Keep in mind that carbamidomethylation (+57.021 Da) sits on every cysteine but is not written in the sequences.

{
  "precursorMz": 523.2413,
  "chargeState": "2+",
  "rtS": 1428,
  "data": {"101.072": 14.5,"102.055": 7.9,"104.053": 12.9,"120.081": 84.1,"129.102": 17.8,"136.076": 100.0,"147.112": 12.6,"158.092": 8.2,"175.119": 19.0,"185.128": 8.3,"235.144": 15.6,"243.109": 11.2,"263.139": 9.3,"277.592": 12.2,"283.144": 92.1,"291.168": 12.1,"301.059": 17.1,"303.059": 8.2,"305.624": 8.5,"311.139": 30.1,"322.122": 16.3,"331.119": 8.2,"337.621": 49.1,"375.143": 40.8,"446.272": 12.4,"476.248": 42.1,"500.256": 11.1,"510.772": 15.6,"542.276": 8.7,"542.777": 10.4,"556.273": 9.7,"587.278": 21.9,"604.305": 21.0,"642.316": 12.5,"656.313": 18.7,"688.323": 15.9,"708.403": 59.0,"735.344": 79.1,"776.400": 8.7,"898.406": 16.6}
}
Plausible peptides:
1) FYMQGQGSK, probability 0.99
Theoretical neutral mass: 1044.4699 Da
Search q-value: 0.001
Observed mass: 1044.468 Da
Residues the ladder does not order: G5-Q6, G7-S8
Marked peaks:
136.076	imm. Y
283.144	a2
120.081	imm. F
735.344	y7
476.248	y5
311.139	b2
587.278	y6-NH3
604.305	y6
129.102	y1-H2O
898.406	y8
101.072	imm. Q
104.053	imm. M
147.112	y1
291.168	y3
243.109	int. GQG

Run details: The sample material stems from Toxoplasma gondii RH. The sample: strain: RH Δku80 TATi; material: tachyzoites; treatment: biotin; dose: 150 µM; time: 24 h; medium: ED1 medium in human foreskin fibroblasts; extract: streptavidin pulldown. The sample was digested using trypsin. MS used: Q Exactive.